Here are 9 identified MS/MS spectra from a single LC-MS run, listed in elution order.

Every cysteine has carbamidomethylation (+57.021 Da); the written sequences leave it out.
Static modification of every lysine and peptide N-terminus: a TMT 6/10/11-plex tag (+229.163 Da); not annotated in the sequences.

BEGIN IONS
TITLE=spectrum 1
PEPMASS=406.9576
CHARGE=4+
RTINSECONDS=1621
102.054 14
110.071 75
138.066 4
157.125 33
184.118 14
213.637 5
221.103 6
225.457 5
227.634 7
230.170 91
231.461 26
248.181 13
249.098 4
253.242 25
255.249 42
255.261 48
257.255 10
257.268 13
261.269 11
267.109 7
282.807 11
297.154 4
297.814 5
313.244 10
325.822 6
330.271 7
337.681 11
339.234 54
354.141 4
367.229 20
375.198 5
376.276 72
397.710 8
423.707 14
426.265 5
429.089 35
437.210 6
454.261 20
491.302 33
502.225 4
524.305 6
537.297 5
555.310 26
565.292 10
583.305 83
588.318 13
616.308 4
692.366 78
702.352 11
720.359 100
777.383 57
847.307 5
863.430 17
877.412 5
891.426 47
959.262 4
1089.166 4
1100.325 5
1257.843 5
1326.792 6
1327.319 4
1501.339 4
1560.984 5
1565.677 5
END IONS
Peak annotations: 376.276: y1+; 491.302: y2+; 367.229: b1+; 184.118: b1++; 454.261: b2+; 227.634: b2++; 583.305: b3+; 720.359: b4+; 777.383: b5+; 891.426: b6+; 297.814: b6+++; 588.318: y3-NH3+; 565.292: b3-H2O+; 702.352: b4-H2O+; 437.210: b6-H2O++; 502.225: b7-NH3++; 339.234: a1+; 426.265: a2+; 555.310: a3+; 692.366: a4+; 863.430: a6+; 249.098: internal-EH-H2O; 267.109: internal-EH; 354.141: internal-SEH; 102.054: immonium E; 110.071: immonium H; 230.170: cleaved tag
Interpretation: HSEHGNENDK
Estimated probability: 0.99
Elemental formula: C61[13C]8H107N19[15N]2O24 | Calculated monoisotopic mass: 1623.8007 Da | Backbone bonds with an ion: 8 of 9

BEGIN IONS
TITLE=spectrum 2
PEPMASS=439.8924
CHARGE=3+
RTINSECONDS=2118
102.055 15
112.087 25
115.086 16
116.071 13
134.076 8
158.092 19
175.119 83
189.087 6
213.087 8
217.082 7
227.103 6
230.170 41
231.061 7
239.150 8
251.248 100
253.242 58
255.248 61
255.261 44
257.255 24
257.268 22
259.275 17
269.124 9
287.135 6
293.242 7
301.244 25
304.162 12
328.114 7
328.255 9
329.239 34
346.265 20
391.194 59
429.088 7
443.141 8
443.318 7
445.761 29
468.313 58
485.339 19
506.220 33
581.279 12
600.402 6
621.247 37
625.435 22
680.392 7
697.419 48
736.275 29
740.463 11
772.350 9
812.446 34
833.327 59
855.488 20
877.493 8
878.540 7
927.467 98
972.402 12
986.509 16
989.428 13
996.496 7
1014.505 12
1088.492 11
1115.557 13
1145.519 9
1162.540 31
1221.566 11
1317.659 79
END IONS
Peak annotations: 175.119: y1+; 304.162: y2+; 391.194: y3+; 506.220: y4+; 621.247: y5+; 736.275: y6+; 833.327: y7+; 989.428: y8+; 329.239: b1+; 485.339: b2+; 697.419: b4+; 812.446: b5+; 927.467: b6+; 1014.505: b7+; 158.092: y1-NH3+; 287.135: y2-NH3+; 972.402: y8-NH3+; 468.313: b2-NH3+; 680.392: b4-NH3+; 996.496: b7-H2O+; 301.244: a1+; 986.509: a7+; 1317.659: precursor+; 189.087: internal-SE-CO; 213.087: internal-PD; 217.082: internal-SE; 231.061: internal-DD; 328.114: internal-PDD; 443.141: internal-PDDD; 102.055: immonium E; 112.087: immonium R-NH3; 230.170: cleaved tag
Interpretation: VRPDDDSER
Estimated probability: 0.99
Elemental formula: C50[13C]4H89N16[15N]O21 | Calculated monoisotopic mass: 1316.6523 Da | Backbone bonds with an ion: 8 of 8

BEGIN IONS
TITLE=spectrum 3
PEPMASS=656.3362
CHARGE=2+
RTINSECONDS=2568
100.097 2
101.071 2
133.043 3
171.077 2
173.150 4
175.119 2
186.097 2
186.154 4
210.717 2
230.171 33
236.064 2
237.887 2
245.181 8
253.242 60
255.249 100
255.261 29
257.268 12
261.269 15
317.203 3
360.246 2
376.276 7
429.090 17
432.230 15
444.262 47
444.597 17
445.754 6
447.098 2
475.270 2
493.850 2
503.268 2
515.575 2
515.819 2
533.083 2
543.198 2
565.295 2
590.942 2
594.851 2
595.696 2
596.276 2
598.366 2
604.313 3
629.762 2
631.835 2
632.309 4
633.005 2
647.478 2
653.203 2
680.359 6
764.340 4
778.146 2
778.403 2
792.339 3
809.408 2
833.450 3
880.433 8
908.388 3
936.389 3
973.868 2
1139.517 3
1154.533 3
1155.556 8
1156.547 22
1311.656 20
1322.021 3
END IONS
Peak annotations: 376.276: y1+; 680.359: y4+; 809.408: y5+; 880.433: y6+; 317.203: b1+; 432.230: b2+; 503.268: b3+; 632.309: b4+; 792.339: b5+; 936.389: b7+; 475.270: a3+; 604.313: a4+; 764.340: a5+; 1311.656: precursor+; 133.043: immonium C(cam); 230.171: cleaved tag
Interpretation: SDAECGSK
Estimated probability: 0.90
Elemental formula: C47[13C]8H92N12[15N]2O20S | Calculated monoisotopic mass: 1310.6542 Da | Backbone bonds with an ion: 6 of 7 | Organism: Cyprinodon variegatus

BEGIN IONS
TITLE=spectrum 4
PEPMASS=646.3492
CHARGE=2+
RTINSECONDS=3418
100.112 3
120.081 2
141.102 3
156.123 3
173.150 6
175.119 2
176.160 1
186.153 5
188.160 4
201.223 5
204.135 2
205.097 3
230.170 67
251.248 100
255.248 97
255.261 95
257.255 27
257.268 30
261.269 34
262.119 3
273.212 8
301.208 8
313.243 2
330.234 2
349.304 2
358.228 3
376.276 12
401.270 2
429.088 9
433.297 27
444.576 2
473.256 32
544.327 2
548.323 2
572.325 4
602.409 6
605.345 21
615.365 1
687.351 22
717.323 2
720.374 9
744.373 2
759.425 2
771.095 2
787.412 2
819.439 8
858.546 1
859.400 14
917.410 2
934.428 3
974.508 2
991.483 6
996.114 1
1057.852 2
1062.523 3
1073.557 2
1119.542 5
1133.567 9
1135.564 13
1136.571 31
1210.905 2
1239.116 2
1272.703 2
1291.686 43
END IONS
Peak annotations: 376.276: y1+; 433.297: y2+; 548.323: y3+; 605.345: y4+; 720.374: y5+; 819.439: y6+; 991.483: y8+; 301.208: b1+; 358.228: b2+; 473.256: b3+; 572.325: b4+; 687.351: b5+; 744.373: b6+; 859.400: b7+; 273.212: a1+; 330.234: a2+; 544.327: a4+; 1291.686: precursor+; 230.170: cleaved tag
Interpretation: AGDVDGDGK
Estimated probability: 0.99
Elemental formula: C48[13C]8H92N12[15N]2O20 | Calculated monoisotopic mass: 1290.6821 Da | Backbone bonds with an ion: 8 of 8 | Organism: Cyprinodon variegatus

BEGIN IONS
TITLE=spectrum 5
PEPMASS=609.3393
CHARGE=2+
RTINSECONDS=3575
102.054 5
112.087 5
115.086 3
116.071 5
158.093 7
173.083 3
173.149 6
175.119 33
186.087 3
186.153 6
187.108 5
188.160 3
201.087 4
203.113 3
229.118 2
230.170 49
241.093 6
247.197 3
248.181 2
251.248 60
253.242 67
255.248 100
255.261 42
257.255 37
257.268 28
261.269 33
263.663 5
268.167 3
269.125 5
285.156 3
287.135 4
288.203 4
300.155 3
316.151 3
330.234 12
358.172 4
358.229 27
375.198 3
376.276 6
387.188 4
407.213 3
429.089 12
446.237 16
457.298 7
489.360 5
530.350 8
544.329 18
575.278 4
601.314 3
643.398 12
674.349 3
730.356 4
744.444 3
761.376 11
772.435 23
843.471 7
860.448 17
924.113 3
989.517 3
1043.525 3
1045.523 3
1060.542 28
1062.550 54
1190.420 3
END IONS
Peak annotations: 175.119: y1+; 375.198: y3+; 446.237: y4+; 575.278: y5+; 674.349: y6+; 761.376: y7+; 860.448: y8+; 358.229: b1+; 457.298: b2+; 544.329: b3+; 643.398: b4+; 772.435: b5+; 843.471: b6+; 158.093: y1-NH3+; 287.135: y2-NH3+; 358.172: y3-NH3+; 330.234: a1+; 744.444: a5+; 300.155: internal-VEA; 316.151: internal-SVE; 387.188: internal-SVEA; 102.054: immonium E; 112.087: immonium R-NH3; 230.170: cleaved tag
Interpretation: QVSVEAAER
Estimated probability: 0.99
Elemental formula: C48[13C]4H89N14[15N]O18 | Calculated monoisotopic mass: 1216.6615 Da | Backbone bonds with an ion: 7 of 8

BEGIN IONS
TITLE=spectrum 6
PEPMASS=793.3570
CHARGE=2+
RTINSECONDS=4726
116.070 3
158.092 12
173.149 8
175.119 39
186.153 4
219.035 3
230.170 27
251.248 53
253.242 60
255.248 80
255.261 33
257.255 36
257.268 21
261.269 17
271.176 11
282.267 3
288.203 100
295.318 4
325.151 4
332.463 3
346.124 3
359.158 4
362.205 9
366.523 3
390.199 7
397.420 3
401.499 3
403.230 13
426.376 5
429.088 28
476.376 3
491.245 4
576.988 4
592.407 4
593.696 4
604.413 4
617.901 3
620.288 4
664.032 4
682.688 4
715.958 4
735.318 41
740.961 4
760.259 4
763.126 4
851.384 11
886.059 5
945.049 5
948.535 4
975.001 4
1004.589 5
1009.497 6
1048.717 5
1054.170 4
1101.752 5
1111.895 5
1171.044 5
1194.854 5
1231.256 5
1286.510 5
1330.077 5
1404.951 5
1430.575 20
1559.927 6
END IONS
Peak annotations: 175.119: y1+; 288.203: y2+; 403.230: y3+; 851.384: y7+; 390.199: b1+; 491.245: b2+; 620.288: b3+; 735.318: b4+; 158.092: y1-NH3+; 271.176: y2-NH3+; 362.205: a1+; 346.124: internal-TED; 230.170: cleaved tag
Interpretation: CTEDMTTDDLR
Estimated probability: 0.99
Elemental formula: C59[13C]4H105N16[15N]O26S2 | Calculated monoisotopic mass: 1584.6963 Da | Backbone bonds with an ion: 7 of 10

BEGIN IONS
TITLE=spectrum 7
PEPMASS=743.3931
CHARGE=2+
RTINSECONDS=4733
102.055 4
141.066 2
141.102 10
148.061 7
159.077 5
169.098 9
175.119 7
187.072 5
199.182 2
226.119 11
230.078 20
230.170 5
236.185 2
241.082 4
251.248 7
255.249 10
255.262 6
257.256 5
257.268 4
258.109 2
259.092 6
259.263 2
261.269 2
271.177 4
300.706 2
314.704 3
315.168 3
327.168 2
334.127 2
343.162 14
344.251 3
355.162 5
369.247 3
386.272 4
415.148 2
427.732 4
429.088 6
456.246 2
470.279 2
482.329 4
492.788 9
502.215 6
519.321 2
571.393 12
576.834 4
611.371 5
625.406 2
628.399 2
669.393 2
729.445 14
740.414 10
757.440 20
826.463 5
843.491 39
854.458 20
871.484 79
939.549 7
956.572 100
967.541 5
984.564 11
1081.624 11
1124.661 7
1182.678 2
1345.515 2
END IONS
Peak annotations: 148.061: y1+; 334.127: y3+; 502.215: y5+; 386.272: b1+; 628.399: b3+; 757.440: b4+; 871.484: b5+; 984.564: b6+; 492.788: b6++; 1081.624: b7+; 576.834: b8++; 259.092: y2-H2O+; 482.329: b2-NH3+; 611.371: b3-NH3+; 740.414: b4-NH3+; 854.458: b5-NH3+; 427.732: b5-NH3++; 967.541: b6-NH3+; 729.445: a4+; 843.491: a5+; 956.572: a6+; 226.119: internal-PAG; 258.109: internal-AGE; 355.162: internal-PAGE; 102.055: immonium E; 230.170: cleaved tag
Interpretation: RIEENLPAGEE
Estimated probability: 0.99
Elemental formula: C60[13C]4H105N16[15N]O23 | Calculated monoisotopic mass: 1484.7674 Da | Backbone bonds with an ion: 8 of 10 | Organism: Cyprinodon variegatus

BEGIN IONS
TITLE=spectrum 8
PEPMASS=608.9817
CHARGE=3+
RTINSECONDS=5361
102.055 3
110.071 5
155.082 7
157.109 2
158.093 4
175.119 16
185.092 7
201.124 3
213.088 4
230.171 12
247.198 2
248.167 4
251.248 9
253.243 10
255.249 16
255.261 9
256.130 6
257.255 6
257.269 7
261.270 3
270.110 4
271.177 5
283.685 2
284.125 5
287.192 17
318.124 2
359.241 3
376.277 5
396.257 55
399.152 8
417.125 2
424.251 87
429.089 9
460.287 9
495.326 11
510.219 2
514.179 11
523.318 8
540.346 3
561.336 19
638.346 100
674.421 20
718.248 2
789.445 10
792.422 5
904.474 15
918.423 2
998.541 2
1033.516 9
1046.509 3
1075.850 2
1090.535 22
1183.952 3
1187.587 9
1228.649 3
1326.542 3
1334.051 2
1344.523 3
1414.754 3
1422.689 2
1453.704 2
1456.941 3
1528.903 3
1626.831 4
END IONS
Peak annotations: 175.119: y1+; 359.241: y3+; 460.287: y4+; 561.336: y5+; 674.421: y6+; 789.445: y7+; 904.474: y8+; 1033.516: y9+; 1090.535: y10+; 1187.587: y11+; 287.192: b1+; 424.251: b2+; 523.318: b3+; 638.346: b4+; 792.422: b6+; 157.109: y1-H2O+; 158.093: y1-NH3+; 271.177: y2-NH3+; 396.257: a2+; 495.326: a3+; 155.082: internal-PG; 185.092: internal-DP-CO; 213.088: internal-DP; 270.110: internal-DPG; 284.125: internal-PGE; 399.152: internal-DPGE; 417.125: internal-GEDD; 514.179: internal-PGEDD; 102.055: immonium E; 110.071: immonium H; 230.171: cleaved tag
Interpretation: GHVDPGEDDLTTALR
Estimated probability: 0.99
Elemental formula: C74[13C]4H126N21[15N]O28 | Calculated monoisotopic mass: 1823.9216 Da | Backbone bonds with an ion: 13 of 14 | Organism: Cyprinodon variegatus

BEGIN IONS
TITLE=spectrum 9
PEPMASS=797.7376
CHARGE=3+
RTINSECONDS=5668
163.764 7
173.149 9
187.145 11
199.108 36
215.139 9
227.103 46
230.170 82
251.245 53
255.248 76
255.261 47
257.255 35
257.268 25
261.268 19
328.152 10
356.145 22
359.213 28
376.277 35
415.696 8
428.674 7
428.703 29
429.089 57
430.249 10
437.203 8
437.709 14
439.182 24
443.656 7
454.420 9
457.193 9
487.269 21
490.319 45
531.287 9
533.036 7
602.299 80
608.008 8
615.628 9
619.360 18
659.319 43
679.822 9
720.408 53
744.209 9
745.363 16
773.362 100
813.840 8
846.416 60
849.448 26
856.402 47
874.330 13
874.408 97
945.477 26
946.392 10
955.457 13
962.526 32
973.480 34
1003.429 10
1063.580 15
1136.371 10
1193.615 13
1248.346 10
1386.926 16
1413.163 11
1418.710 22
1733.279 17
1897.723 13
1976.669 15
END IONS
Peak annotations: 376.277: y1+; 490.319: y2+; 619.360: y3+; 720.408: y4+; 849.448: y5+; 962.526: y6+; 1063.580: y7+; 1418.710: y10+; 359.213: b1+; 430.249: b2+; 487.269: b3+; 602.299: b4+; 659.319: b5+; 773.362: b6+; 874.408: b7+; 973.480: b8+; 856.402: b7-H2O+; 955.457: b8-H2O+; 745.363: a6+; 846.416: a7+; 945.477: a8+; 187.145: internal-TL-CO; 199.108: internal-PE-CO; 215.139: internal-TL; 227.103: internal-PE; 356.145: internal-PEE; 457.193: internal-PEET; 230.170: cleaved tag
Interpretation: EAGDGNTVPEETLETENK
Estimated probability: 0.99
Elemental formula: C94[13C]8H165N23[15N]2O40 | Calculated monoisotopic mass: 2390.1855 Da | Backbone bonds with an ion: 15 of 17 | Organism: Cyprinodon variegatus

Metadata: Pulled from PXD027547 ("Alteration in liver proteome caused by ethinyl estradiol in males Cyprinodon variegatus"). The sample was obtained from Cyprinodon variegatus. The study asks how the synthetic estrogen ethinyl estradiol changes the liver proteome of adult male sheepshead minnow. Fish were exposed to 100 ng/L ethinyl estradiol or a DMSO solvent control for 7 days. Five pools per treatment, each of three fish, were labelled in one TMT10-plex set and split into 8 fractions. Conditions of this sample: run type: fraction series; material: liver; sex: male; TMT mix: 5 ethinyl estradiol 100 ng/L pools and 5 solvent control (DMSO) pools; time: 7 days exposure. The sample was digested using trypsin. Which instrument? LTQ Orbitrap Elite.